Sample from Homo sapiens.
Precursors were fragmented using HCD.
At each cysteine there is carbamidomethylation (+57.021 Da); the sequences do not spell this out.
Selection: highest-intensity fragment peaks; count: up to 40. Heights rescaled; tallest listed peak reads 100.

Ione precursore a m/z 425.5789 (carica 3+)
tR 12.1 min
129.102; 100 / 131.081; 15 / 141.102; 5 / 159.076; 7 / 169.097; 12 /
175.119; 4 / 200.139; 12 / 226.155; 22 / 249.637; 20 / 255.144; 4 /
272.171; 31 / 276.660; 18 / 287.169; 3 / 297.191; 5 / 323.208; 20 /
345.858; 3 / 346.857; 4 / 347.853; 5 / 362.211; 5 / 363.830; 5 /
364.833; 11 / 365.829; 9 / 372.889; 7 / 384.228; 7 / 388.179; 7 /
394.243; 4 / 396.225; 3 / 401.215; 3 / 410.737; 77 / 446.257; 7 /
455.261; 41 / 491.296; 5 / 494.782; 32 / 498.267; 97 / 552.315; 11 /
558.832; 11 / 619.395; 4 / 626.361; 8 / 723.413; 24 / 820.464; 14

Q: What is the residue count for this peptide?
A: It contains 12 residues.

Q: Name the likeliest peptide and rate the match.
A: SAKPAPPKPEPR (prob. 99%)

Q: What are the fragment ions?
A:
ion	m/z
a2	131.081
int PA-CO	141.102
b2	159.076
int PA	169.097
y1	175.119
int AK	200.139
int KP	226.155
y4++	249.637
y2-NH3	255.144
y2	272.171
b6++	276.660
b3	287.169
int AKP	297.191
int PPK	323.208
y6++	362.211
y10+++	372.889
b4	384.228
int KPAP	394.243
y3	401.215
y7++	410.737
y8++	446.257
b5	455.261
int PAPPK	491.296
y9++	494.782
y4	498.267
b6	552.315
y10++	558.832
y5	626.361
y6	723.413
y7	820.464